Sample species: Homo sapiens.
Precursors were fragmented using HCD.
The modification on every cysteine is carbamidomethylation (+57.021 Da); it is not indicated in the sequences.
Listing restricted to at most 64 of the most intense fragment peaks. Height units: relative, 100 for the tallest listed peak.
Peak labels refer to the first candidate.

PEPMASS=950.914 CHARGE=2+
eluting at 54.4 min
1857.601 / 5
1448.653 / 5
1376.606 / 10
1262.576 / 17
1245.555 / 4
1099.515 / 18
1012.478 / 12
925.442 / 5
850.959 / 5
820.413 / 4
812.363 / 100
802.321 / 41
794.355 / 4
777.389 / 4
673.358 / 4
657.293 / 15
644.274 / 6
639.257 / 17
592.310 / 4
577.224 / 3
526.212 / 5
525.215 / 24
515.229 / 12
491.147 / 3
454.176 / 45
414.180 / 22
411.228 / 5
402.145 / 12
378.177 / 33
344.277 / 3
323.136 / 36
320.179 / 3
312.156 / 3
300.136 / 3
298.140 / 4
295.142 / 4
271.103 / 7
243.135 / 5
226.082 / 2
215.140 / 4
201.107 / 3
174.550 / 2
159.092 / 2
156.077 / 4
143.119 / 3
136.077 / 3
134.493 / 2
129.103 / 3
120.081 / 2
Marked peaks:
m/z 156.077: y1+
m/z 271.103: y2+
m/z 402.145: y3+
m/z 515.229: y4+
m/z 644.274: y5+
m/z 812.363: y7+
m/z 925.442: y8+
m/z 1012.478: y9+
m/z 1099.515: y10+
m/z 1262.576: y11+
m/z 1376.606: y12+
m/z 226.082: b2+
m/z 323.136: b3+
m/z 454.176: b4+
m/z 525.215: b5+
m/z 639.257: b6+
m/z 802.321: b7+
m/z 794.355: y7-H2O+
m/z 295.142: a3+
m/z 215.140: int EI-CO
m/z 243.135: int EI
m/z 298.140: int PAE
m/z 300.136: int PMA
m/z 411.228: int IPAE
m/z 414.180: int NPMA
m/z 657.293: int PAEIMD
m/z 136.077: Imm-Y
Peptide candidates:
1) [Gln->pyro-Glu]-QNPMANYSSIPAEIMDH [very high]
Modifications: cyclisation to pyroglutamate on the N-terminus; Elemental formula: C81H121N21O28S2; Theoretical neutral mass: 1899.8131 Da; Explained intensity: 81%; Source protein: Sulfotransferase 1C4 (SULT1C4, O75897); Measured neutral mass: 1899.813 Da